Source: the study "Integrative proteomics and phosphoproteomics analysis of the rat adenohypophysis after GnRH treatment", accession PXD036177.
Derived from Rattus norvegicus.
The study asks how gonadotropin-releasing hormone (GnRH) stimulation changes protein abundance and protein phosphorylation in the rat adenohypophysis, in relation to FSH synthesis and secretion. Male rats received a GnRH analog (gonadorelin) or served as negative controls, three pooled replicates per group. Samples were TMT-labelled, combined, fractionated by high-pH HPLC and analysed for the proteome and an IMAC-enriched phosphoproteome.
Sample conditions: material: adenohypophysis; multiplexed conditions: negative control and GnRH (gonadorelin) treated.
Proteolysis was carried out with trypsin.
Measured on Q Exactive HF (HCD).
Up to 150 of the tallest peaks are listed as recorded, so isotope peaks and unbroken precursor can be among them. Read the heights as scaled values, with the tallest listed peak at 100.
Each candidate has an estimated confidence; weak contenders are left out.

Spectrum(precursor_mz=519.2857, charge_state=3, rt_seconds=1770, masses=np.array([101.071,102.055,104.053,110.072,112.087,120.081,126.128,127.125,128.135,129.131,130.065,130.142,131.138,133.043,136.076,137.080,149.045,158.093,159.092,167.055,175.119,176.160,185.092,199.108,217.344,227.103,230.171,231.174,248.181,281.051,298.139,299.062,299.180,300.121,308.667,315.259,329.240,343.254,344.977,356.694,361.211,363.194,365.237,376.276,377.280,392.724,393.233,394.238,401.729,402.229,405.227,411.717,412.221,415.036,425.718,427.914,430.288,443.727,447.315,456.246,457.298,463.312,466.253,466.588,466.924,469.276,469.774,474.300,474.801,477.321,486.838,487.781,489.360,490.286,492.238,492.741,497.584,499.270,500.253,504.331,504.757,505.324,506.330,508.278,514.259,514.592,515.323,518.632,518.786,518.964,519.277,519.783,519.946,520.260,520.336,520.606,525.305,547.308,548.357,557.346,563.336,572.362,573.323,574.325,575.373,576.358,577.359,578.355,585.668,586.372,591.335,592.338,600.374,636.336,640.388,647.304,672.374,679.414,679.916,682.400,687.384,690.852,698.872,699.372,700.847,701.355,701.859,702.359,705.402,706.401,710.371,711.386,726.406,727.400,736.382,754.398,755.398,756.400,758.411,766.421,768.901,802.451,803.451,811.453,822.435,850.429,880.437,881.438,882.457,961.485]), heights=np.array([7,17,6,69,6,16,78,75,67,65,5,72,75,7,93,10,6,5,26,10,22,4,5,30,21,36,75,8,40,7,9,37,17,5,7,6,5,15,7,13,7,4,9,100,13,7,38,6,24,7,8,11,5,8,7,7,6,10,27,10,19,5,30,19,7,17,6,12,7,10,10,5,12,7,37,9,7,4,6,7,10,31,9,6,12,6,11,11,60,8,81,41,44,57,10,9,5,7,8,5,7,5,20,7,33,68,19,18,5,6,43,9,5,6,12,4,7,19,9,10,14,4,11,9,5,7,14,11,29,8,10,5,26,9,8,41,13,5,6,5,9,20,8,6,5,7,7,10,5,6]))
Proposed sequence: (+229.16)-YPTYPEAEK(+229.16), probability 0.99
Modified residues: a TMT 6/10/11-plex tag on the N-terminus and a TMT 6/10/11-plex tag on K9; Formula: C67[13C]8H112N12[15N]2O21; Precursor mass error: +1.1 ppm; Backbone bonds with an ion: 8 of 8; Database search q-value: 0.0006; Protein: Alpha-(1,6)-fucosyltransferase (Fut8, Q6EV76); Species: Rattus norvegicus; Observed mass: 1554.835 Da; Residues whose order the peaks leave open: none
Fragment matches: 102.06 -> imm(E) | 126.13 -> reporter | 127.13 -> reporter | 128.14 -> reporter | 129.13 -> reporter | 130.14 -> reporter | 131.14 -> reporter | 136.08 -> imm(Y) | 137.08 -> imm(Y) 13C | 230.17 -> cleaved tag | 231.17 -> cleaved tag 13C | 298.14 -> PEA internal | 365.24 -> a1 | 376.28 -> y1 | 377.28 -> y1 13C | 392.72 -> y5-H2O²⁺ | 393.23 -> b1 | 394.24 -> b1 13C | 401.73 -> y5²⁺ | 402.23 -> y5²⁺ 13C | 490.29 -> b2 | 505.32 -> y2 | 506.33 -> y2 13C | 563.34 -> a3 | 573.32 -> b3-H2O | 574.33 -> b3-H2O 13C | 576.36 -> y3 | 577.36 -> y3 13C | 591.34 -> b3 | 592.34 -> b3 13C | 687.38 -> y4-H2O | 705.40 -> y4 | 706.40 -> y4 13C | 726.41 -> a4 | 736.38 -> b4-H2O | 754.40 -> b4 | 755.40 -> b4 13C | 756.40 -> b4 13C2 | 802.45 -> y5 | 803.45 -> y5 13C